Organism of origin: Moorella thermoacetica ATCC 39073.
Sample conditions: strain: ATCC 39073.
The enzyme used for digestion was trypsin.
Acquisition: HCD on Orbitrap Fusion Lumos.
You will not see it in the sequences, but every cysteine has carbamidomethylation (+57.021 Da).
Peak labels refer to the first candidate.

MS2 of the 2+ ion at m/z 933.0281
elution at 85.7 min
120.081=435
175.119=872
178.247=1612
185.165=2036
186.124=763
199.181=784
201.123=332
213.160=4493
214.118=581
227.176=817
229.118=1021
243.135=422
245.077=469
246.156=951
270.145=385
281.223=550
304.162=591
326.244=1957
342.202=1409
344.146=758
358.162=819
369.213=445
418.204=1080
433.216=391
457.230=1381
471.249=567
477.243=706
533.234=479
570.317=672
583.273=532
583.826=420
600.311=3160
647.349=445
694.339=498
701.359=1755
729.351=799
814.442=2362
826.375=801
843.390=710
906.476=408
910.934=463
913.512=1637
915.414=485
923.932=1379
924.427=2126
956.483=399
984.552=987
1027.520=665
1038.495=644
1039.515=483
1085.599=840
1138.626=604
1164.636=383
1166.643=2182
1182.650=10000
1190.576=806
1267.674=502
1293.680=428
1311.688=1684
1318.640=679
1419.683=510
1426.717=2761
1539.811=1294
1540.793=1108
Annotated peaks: 1182.650 [y11], 213.160 [b2], 600.311 [y5], 1426.717 [y13], 814.442 [y7], 185.165 [a2], 326.244 [b3], 701.359 [y6], 1311.688 [y12], 913.512 [y8], 342.202 [int(ILD)], 1539.811 [y14], 229.118 [int(LD)], 984.552 [y9], 246.156 [y2], 175.119 [y1], 1085.599 [y10], 358.162 [int(LDE)], 227.176 [int(LI)], 199.181 [int(LI-CO)], 471.249 [int(ILDE)], 245.077 [int(DE)], 647.349 [y12-H2O^2+], 369.213 [int(PTAV)], 1293.680 [y12-H2O], 270.145 [int(PTA)], 1164.636 [y11-H2O], 201.123 [int(LD-CO)]
Rank 1: VLILDEPTAVLTPQEAR
Confidence: 99%
Theoretical neutral mass: 1864.0306 Da
Mass error: +5.9 ppm
Cleavages seen: 13 of 16
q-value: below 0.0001
Observed mass: 1864.042 Da